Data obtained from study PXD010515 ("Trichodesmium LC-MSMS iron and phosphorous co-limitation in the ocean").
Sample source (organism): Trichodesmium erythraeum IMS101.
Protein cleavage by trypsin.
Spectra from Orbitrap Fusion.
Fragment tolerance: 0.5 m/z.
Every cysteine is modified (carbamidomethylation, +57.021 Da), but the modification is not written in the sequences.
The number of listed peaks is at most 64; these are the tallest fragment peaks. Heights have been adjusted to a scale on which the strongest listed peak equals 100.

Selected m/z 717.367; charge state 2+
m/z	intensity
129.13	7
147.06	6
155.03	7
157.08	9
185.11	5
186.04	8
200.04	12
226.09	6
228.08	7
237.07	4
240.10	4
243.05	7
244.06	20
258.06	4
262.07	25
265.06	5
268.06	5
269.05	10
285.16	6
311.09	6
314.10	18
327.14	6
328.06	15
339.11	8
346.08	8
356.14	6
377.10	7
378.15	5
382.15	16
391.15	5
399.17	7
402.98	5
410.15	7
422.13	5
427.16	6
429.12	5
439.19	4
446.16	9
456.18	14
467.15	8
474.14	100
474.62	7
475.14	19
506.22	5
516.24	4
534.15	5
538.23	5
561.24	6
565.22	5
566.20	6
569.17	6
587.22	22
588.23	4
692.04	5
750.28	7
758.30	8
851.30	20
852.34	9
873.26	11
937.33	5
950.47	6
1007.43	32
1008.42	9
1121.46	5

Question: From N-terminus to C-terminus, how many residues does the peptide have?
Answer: 14 amino acid residues.

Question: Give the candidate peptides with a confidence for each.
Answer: AGANLGVTYLPDDK
Reliability: almost certain, 99%
Other contenders: none

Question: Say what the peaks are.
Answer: 147.06 -> y1, 200.04 -> b3, 244.06 -> y2-H2O, 262.07 -> y2, 314.10 -> b4, 377.10 -> y3, 399.17 -> a5, 410.15 -> b5-NH3, 427.16 -> b5, 456.18 -> a6 or y4-H2O, 467.15 -> b6-NH3, 474.14 -> y4, 565.22 -> b7-H2O, 566.20 -> b7-NH3, 569.17 -> y5-H2O, 587.22 -> y5, 588.23 -> y5 isotope, 750.28 -> y6, 851.30 -> y7, 852.34 -> y7 isotope, 950.47 -> y8, 1007.43 -> y9, 1008.42 -> y9 isotope

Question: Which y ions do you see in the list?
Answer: y1, y2, y3, y4, y5, y6, y7, y8 and y9.

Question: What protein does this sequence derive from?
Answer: Enoyl-[acyl-carrier-protein] reductase [NADH] (fabI, Q93DR0), residues 31 to 44.